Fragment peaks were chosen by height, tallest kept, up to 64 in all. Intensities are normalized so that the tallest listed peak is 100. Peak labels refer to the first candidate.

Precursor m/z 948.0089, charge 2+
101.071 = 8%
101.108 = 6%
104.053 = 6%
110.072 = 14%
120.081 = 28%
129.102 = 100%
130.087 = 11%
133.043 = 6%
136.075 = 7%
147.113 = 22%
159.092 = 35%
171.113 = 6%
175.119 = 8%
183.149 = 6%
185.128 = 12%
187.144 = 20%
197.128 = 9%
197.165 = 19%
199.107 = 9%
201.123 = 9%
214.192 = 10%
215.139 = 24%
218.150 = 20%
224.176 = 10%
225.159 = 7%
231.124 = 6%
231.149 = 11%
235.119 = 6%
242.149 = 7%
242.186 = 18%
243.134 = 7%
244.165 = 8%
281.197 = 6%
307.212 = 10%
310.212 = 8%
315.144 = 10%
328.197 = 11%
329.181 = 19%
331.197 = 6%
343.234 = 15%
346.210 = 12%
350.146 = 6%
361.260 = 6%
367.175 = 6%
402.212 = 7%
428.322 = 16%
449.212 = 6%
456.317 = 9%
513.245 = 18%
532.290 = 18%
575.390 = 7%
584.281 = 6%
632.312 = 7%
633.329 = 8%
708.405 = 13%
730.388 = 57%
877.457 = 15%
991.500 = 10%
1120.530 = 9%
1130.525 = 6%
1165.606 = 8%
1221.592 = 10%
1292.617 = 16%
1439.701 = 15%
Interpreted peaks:
| m/z | ion |
|---|---|
| 147.113 | y1 +K |
| 218.150 | y2 +A |
| 346.210 | y3 +Q |
| 532.290 | y4 +W |
| 633.329 | y5 +T |
| 730.388 | y6 +P |
| 877.457 | y7 +F |
| 991.500 | y8 +N |
| 1120.530 | y9 +E |
| 1221.592 | y10 +T |
| 1292.617 | y11 +A |
| 1439.701 | y12 +F |
| 242.186 | b2 +KL |
| 343.234 | b3 +T |
| 456.317 | b4 +I |
| 129.102 | y1-H2O |
| 130.087 | y1-NH3 |
| 201.123 | y2-NH3 |
| 328.197 | y3-H2O |
| 329.181 | y3-NH3 |
| 224.176 | b2-H2O |
| 225.159 | b2-NH3 |
| 101.108 | a1 |
| 214.192 | a2 |
| 428.322 | a4 |
| 171.113 | int(PT-CO) |
| 187.144 | int(LT-CO) |
| 197.128 | int(LT-H2O) |
| 199.107 | int(PT) |
| 215.139 | int(LT) |
| 315.144 | int(WQ) |
| 513.245 | int(PTWQ) |
| 584.281 | int(PTWQA) |
| 101.071 | imm. Q |
| 120.081 | imm. F |
| 159.092 | imm. W |
Candidate sequences:
  KLTIFATENFPTWQAK, confident, 99%
Elemental formula: C90H135N21O24
Calculated mass: 1893.9989 Da
Error: +2.3 ppm
Share of listed intensity explained: 73%
Backbone bonds with an ion: 14 of 15
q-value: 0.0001
From protein: Leucine--tRNA ligase, cytoplasmic (leu-6, P10857)
Organism: Neurospora crassa
Order not fixed by the main ion series: K1-L2

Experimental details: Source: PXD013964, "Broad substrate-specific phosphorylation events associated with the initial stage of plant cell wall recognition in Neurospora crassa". Species: Neurospora crassa. The sample was digested using trypsin. The spectra were recorded on Q Exactive.